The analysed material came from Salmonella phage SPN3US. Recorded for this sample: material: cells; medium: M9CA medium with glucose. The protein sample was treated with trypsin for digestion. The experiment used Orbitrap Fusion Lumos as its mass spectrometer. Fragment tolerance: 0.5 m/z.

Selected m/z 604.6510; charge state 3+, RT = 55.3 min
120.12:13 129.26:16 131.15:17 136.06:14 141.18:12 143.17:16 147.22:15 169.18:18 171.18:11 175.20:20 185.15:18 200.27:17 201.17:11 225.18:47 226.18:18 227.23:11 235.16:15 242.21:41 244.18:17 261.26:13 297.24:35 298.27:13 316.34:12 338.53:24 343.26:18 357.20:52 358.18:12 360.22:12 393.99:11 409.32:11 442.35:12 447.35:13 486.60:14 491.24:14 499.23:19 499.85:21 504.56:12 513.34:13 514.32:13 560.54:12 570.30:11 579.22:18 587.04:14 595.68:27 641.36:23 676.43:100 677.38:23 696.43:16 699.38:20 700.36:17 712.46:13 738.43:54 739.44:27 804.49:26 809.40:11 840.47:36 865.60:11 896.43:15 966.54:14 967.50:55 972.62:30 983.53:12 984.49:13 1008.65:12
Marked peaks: none made
Best hit: no reliable match
Precursor neutral mass: 1810.931 Da